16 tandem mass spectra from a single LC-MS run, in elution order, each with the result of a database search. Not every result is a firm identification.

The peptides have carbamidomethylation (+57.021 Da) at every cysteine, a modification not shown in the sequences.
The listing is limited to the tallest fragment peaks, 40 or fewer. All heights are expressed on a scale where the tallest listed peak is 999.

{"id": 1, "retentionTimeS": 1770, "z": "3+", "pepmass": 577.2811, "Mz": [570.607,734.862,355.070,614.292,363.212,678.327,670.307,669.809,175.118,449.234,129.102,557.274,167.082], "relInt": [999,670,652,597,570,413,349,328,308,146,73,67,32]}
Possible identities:
- QMLQNSEGDERHKR at M+2 | 99%
PTMs: none
Formula: C68H114N26O25S
Species: Pseudomonas putida
Precursor neutral mass: 1728.821 Da (M+2 peak)
Marked peaks: 175.118: y(1), 363.212: y(5)^2, 449.234: y(7)^2, 557.274: y(9)^2, 614.292: y(10)^2, 678.327: y(11)^2, 734.862: y(12)^2, 669.809: y(11)-NH3^2, 570.607: prec-H2O^3, 670.307: y(11)-NH3^2 M+1

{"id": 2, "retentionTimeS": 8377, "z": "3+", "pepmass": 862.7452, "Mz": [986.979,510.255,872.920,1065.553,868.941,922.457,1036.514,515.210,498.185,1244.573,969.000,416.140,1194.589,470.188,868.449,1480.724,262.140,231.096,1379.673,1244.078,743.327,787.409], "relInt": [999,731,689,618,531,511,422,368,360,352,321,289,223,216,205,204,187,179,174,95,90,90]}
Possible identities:
- VN[+0.9840]GNEVEVTYTNAEGEQKITFDK | 95%
PTMs: deamidation on N2
Formula: C111H172N28O43
Precursor neutral mass: 2585.214 Da
Marked peaks: 262.140: y(2), 510.255: y(4), 1065.553: y(9), 1194.589: y(10), 1379.673: y(12), 1480.724: y(13), 872.920: y(15)^2, 922.457: y(16)^2, 986.979: y(17)^2, 1036.514: y(18)^2, 1244.078: y(22)^2, 515.210: b(5), 743.327: b(7), 498.185: b(5)-NH3, 416.140: internal-N[+0.9840]GNE

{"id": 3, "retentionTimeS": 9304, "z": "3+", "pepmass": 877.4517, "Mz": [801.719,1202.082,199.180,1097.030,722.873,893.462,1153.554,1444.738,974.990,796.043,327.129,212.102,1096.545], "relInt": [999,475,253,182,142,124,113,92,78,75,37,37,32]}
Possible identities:
- LLPNDQYAAAQPIKNAEAWEATSK at M+1 | 85%
- anything else | 15%
PTMs: none
Formula: C117H181N31O38
Species: Pseudomonas putida
Precursor neutral mass: 2629.333 Da (M+1 peak)
Marked peaks: 1444.738: y(13), 722.873: y(13)^2, 893.462: y(17)^2, 974.990: y(18)^2, 1153.554: y(21)^2, 1202.082: y(22)^2, 801.719: y(22)^3, 199.180: a(2), 212.102: internal-PN, 327.129: internal-PND

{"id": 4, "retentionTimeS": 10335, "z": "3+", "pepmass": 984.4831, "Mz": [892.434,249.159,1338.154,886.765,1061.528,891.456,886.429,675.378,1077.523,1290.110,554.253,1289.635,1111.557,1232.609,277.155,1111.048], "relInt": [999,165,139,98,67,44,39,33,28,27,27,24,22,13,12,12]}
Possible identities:
- YLPN[+0.9840]GNAVTNLSLATSEQWTDKQSGQK | 40%
- YLPNGN[+0.9840]AVTNLSLATSEQWTDKQSGQK | 35%
- YLPNGNAVTN[+0.9840]LSLATSEQWTDKQSGQK | 5%
- anything else | 20%
Localization is not certain.
Precursor neutral mass: 2950.427 Da
Marked peaks (top candidate): 675.378: y(6), 891.456: y(8), 1077.523: y(9), 1061.528: y(19)^2, 1111.048: y(20)^2, 1289.635: y(24)^2, 1338.154: y(25)^2, 892.434: y(25)^3, 277.155: b(2), 249.159: a(2), 1111.557: y(20)^2 M+1

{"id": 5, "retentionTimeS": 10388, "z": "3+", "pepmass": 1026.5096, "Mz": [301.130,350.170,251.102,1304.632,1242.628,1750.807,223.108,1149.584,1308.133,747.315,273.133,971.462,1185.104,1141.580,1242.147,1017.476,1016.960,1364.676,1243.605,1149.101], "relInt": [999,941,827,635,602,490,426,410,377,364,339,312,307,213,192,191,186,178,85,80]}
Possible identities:
- SYVLMDASSGNVLVENN[+0.9840]GDERLPPASLTK | 35%
- SYVLMDASSGN[+0.9840]VLVENNGDERLPPASLTK | 10%
- SYVLMDASSGNVLVEN[+0.9840]NGDERLPPASLTK | 10%
- anything else | 45%
Localization is not certain.
Precursor neutral mass: 3076.507 Da
Marked peaks (top candidate): 1149.584: y(22)^2, 1185.104: y(23)^2, 1242.628: y(24)^2, 1308.133: y(25)^2, 1364.676: y(26)^2, 251.102: b(2), 350.170: b(3), 223.108: a(2)

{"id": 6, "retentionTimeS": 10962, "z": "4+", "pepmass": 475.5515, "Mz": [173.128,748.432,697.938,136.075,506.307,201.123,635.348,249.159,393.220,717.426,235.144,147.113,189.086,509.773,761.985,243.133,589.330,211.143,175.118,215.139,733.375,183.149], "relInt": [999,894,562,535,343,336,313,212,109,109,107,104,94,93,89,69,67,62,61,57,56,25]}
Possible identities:
- IYVKPLLQLIKNTGAVK at M+1 | 90%
PTMs: none
Formula: C90H156N22O22
Species: Pseudomonas putida
Precursor neutral mass: 1898.177 Da (M+1 peak)
Marked peaks: 147.113: y(1), 589.330: y(6), 717.426: y(7), 697.938: y(13)^2, 761.985: y(14)^2, 249.159: a(2), 136.075: imm. Y

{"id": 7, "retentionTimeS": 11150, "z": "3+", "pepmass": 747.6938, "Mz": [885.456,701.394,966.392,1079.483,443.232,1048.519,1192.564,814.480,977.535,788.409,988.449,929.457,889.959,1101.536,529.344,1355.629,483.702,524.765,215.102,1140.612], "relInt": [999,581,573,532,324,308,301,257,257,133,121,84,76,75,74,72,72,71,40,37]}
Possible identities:
- DREMSAFELIYPGYGIGGHK at M+1 | 80%
- DREM[+15.9949]AAFELIYPGYGIGGHK at M+1 | 10%
More than one sequence is compatible with the scan.
Precursor neutral mass: 2240.060 Da (M+1 peak)
Marked peaks (top candidate): 788.409: y(8), 885.456: y(9), 443.232: y(9)^2, 1048.519: y(10), 524.765: y(10)^2, 966.392: b(8), 483.702: b(8)^2, 1079.483: b(9), 1192.564: b(10), 1355.629: b(11)

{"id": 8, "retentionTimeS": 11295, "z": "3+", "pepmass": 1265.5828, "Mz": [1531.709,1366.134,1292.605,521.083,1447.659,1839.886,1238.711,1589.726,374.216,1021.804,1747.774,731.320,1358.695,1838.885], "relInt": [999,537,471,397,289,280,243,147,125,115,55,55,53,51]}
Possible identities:
- VTVNSDDPAYFGGYVTENFHALHTHLGMTEDQAR at M+2 | 60%
- anything else | 40%
Precursor neutral mass: 3793.727 Da (M+2 peak)
Marked peaks: 374.216: y(3), 1292.605: y(23)^2, 1366.134: y(24)^2, 1447.659: y(25)^2, 1531.709: y(27)^2, 731.320: b(7)

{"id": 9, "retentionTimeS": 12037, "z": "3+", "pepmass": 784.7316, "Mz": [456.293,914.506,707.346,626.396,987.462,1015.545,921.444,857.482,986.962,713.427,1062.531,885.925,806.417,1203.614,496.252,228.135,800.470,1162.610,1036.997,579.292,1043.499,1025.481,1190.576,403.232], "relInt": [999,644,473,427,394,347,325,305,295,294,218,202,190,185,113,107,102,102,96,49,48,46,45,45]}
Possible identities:
- AGVGESQVDTVFFTGGSSGIPALR | 85%
- AGVSEGQVDTVFFTGGSSGIPALR | 5%
More than one sequence is compatible with the scan.
PTMs: none
Formula: C103H162N28O35
Precursor neutral mass: 2351.173 Da
Marked peaks (top candidate): 456.293: y(4), 626.396: y(6), 713.427: y(7), 800.470: y(8), 857.482: y(9), 914.506: y(10), 1015.545: y(11), 1162.610: y(12), 228.135: b(3), 1043.499: b(11), 1190.576: b(12), 1025.481: b(11)-H2O

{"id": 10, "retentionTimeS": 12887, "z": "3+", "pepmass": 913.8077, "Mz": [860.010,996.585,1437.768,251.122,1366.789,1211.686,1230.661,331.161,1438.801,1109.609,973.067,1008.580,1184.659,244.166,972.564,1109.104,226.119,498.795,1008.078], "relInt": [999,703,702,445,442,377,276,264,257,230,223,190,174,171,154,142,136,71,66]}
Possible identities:
- MFNESDAPQPPKVLSTPLEIAANLR at M+1 | 70%
- MFNESDAPQ[+0.9840]PPKVLSTPLEIAANLR | 15%
- anything else | 15%
A deamidated peptide is hard to tell from a heavier isotope of the unmodified one.
Species: Pseudomonas putida
Precursor neutral mass: 2738.401 Da (M+1 peak)
Marked peaks (top candidate): 996.585: y(9), 498.795: y(9)^2, 1184.659: y(11), 860.010: y(16)^2, 972.564: y(18)^2, 1008.078: y(19)^2, 1109.104: y(21)^2, 1230.661: y(23)^2, 251.122: a(2), 226.119: internal-PQ, 973.067: y(18)^2 M+1, 1008.580: y(19)^2 M+1, 1109.609: y(21)^2 M+1

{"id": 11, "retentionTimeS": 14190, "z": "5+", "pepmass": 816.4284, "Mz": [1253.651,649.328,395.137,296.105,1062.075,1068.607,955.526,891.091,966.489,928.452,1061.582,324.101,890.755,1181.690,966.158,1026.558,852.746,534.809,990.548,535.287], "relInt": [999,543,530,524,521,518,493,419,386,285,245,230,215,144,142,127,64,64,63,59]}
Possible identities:
- MTSTPKPLVLIILDGFGHSDIPEHNAIFAANKPVYDR at M+1 | 20%
- MTSTPKPLVLIILDGFGHSDIPEHN[+0.9840]AIFAANKPVYDR | 20%
- MTSTPKPLVLIILDGFGHSDIPEHNAIFAAN[+0.9840]KPVYDR | 15%
- anything else | 45%
Precursor neutral mass: 4077.106 Da (M+1 peak)
Marked peaks (top candidate): 649.328: y(5), 890.755: y(24)^3, 928.452: y(25)^3, 966.158: y(26)^3, 955.526: b(9), 1068.607: b(10), 534.809: b(10)^2, 1181.690: b(11), 891.091: y(24)^3 M+1, 966.489: y(26)^3 M+1

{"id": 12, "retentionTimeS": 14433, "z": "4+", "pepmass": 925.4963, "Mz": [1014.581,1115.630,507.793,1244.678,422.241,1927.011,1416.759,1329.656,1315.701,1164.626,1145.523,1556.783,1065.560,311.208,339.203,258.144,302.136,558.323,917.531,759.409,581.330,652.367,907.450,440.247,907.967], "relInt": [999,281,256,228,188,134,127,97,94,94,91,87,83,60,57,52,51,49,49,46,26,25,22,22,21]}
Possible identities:
- GTVLNLSLGFSHPVDYELPAGITAETPSQTDILIK at M+2 | 55%
- anything else | 45%
Precursor neutral mass: 3697.956 Da (M+2 peak)
Marked peaks: 917.531: y(8), 1014.581: y(9), 507.793: y(9)^2, 1115.630: y(10), 558.323: y(10)^2, 1244.678: y(11), 1315.701: y(12), 1416.759: y(13), 258.144: b(3), 581.330: b(6)-NH3, 302.136: internal-TAE, 339.203: internal-LPAG, 440.247: internal-PAGIT

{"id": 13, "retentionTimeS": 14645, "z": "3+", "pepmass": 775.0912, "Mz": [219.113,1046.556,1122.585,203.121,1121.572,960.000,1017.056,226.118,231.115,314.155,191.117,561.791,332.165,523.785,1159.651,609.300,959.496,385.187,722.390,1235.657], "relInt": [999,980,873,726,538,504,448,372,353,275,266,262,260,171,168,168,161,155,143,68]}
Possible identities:
- FAAPQLLGEHVLPQVLAEFSR at M+1 | 90%
PTMs: none
Formula: C108H168N28O29
Species: Pseudomonas putida
Precursor neutral mass: 2322.252 Da (M+1 peak)
Marked peaks: 609.300: y(5), 722.390: y(6), 1046.556: y(9), 523.785: y(9)^2, 1159.651: y(10), 1017.056: y(18)^2, 219.113: b(2), 191.117: a(2), 226.118: internal-PQ

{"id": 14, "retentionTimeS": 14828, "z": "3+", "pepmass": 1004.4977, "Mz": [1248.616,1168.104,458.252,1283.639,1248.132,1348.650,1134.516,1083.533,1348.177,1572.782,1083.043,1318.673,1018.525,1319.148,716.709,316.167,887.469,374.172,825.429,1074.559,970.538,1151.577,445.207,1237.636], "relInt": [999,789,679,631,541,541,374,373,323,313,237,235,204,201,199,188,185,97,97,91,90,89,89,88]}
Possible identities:
- MAIEACGLEQQLEELEQRPLVDWPR at M+1 | 90%
PTMs: only the fixed ones
Formula: C130H208N36O42S2
Species: Pseudomonas putida
Precursor neutral mass: 3010.471 Da (M+1 peak)
Marked peaks: 458.252: y(3), 1018.525: y(16)^2, 1083.043: y(17)^2, 1168.104: y(19)^2, 1248.132: y(20)^2, 1283.639: y(21)^2, 1348.177: y(22)^2, 316.167: b(3), 445.207: b(4), 825.429: y(13)-NH3^2, 1074.559: y(17)-NH3^2

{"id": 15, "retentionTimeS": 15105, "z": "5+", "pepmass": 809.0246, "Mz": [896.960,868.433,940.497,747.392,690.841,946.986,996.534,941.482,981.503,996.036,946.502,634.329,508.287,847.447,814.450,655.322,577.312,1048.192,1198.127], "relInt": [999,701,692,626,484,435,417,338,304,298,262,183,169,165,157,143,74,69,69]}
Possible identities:
- LSM[+15.9949]AGLEVDSVTPAAGQFSGIVVGEILATEQHPDADKLR at M+3 | 60%
- anything else | 40%
Precursor neutral mass: 4040.087 Da (M+3 peak)
Marked peaks: 814.450: y(7), 655.322: y(11)^2, 690.841: y(12)^2, 747.392: y(13)^2, 896.960: y(16)^2, 946.502: y(17)^2, 996.036: y(18)^2, 1198.127: y(22)^2, 940.497: y(27)^3, 996.534: y(18)^2 M+1

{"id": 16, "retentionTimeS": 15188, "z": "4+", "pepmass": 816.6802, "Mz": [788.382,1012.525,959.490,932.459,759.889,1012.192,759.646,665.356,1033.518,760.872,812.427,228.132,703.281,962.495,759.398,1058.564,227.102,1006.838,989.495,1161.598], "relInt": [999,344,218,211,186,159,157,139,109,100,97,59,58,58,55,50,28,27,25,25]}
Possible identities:
- NIPEANLNNILDRVGAVDGDIVFFGADKFK at M+2 | 55%
- anything else | 45%
Precursor neutral mass: 3262.692 Da (M+2 peak)
Marked peaks: 665.356: y(6), 812.427: y(7), 959.490: y(8), 1058.564: y(9), 1012.192: y(28)^3, 228.132: b(2), 962.495: y(18)-NH3^2, 1012.525: y(28)^3 M+1

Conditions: Source organism: Pseudomonas putida KT2440. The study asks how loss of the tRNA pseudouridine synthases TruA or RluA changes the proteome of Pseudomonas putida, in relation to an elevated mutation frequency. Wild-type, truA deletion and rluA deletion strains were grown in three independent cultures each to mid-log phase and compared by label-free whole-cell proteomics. Proteolysis was carried out with trypsin. Instrument | LTQ Orbitrap XL.